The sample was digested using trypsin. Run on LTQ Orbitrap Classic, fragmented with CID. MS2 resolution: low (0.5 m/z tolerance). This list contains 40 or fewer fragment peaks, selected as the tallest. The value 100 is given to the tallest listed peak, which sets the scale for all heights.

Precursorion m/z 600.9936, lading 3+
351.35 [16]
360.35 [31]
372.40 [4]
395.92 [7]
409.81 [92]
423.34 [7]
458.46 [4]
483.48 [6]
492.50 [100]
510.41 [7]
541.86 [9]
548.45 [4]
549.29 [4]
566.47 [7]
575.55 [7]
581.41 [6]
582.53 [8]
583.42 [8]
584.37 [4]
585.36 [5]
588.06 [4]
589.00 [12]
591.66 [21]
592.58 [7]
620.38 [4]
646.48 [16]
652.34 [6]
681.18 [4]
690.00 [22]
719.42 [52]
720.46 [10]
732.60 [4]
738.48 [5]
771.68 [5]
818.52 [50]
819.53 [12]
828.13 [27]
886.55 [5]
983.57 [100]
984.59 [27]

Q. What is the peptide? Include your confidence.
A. GHAVPASVVPSFAASYLK
Chance of being right: 99%

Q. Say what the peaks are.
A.
m/z 351.35: b8-H2O++
m/z 360.35: b8++
m/z 409.81: b9++
m/z 423.34: y3
m/z 458.46: b10++
m/z 492.50: y9++
m/z 510.41: y4
m/z 541.86: y10++
m/z 566.47: b12-H2O++
m/z 575.55: b12++
m/z 581.41: y5
m/z 591.66: y11++
m/z 620.38: b7
m/z 646.48: b14++
m/z 652.34: y6
m/z 690.00: b15++
m/z 719.42: b8
m/z 720.46: b8 iso1
m/z 771.68: b16++
m/z 818.52: b9
m/z 819.53: b9 iso1
m/z 828.13: b17++
m/z 886.55: y8
m/z 983.57: y9

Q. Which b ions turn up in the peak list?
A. b7, b8, b9, b10, b12, b14, b15, b16 and b17.

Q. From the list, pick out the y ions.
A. y3, y4, y5, y6, y8, y9, y10 and y11.

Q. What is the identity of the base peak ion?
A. m/z 983.57 = y9; the last 9 residues (PSFAASYLK), charge 1+.